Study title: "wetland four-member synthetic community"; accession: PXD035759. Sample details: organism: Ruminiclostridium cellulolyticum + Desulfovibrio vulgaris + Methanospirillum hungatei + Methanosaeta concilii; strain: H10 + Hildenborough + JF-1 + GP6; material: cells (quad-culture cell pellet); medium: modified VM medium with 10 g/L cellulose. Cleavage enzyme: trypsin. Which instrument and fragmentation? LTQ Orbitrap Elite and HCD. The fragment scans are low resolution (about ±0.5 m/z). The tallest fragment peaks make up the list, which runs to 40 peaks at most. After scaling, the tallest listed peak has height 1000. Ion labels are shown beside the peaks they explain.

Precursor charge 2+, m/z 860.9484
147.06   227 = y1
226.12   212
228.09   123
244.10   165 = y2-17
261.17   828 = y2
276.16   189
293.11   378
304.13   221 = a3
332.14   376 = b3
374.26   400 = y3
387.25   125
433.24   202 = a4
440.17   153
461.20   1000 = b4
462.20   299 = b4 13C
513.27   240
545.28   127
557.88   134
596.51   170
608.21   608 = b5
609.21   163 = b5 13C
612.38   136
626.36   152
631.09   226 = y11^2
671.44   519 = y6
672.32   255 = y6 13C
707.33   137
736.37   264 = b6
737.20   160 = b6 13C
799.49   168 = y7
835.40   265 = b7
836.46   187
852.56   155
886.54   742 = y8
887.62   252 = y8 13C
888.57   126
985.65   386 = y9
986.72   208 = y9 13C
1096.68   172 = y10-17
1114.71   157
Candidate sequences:
1) [Gln->pyro-Glu]-QGYEFQVSKPTVINK | confident, 99%
Modified residues: cyclisation to pyroglutamate on the N-terminus
Elemental formula: C79H121N19O24
Precursor mass error: -0.5 ppm
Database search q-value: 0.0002
Stretches of unproven order: Q1-Y3, P10-V12